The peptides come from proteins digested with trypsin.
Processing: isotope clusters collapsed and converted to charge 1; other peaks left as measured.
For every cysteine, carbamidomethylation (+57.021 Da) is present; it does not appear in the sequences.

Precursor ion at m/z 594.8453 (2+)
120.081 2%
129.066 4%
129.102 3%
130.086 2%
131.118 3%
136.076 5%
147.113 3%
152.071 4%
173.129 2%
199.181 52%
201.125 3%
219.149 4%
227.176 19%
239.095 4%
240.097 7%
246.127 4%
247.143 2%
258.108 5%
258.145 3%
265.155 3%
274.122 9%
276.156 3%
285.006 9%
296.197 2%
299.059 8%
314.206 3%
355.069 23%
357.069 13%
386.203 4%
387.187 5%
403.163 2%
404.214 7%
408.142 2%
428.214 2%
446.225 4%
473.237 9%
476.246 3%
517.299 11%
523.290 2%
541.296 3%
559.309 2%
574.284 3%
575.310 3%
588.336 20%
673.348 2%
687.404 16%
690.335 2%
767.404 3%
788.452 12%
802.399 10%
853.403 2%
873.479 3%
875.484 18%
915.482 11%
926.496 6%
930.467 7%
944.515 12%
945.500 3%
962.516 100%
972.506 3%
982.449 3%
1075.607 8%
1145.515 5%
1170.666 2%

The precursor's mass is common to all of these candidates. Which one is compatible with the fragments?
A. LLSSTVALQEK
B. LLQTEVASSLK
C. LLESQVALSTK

Option A: LLSSTVALQEK. How many b and y ions does each candidate match? 12 for A, 4 for B and 4 for C.

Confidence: 0.99
What each peak is:
y1-H2O 129.10
y1-NH3 130.09
y1 147.11
int(LS-CO) 173.13
a2 199.18
int(LS) 201.13
b2 227.18
int(QE-H2O) 240.10
int(QE) 258.11
y2-H2O 258.15
y2 276.16
b3-H2O 296.20
b3 314.21
y3-H2O 386.20
y3-NH3 387.19
y3 404.21
y4 517.30
y5 588.34
y6 687.40
y7 788.45
y8 875.48
y9 962.52
y10 1075.61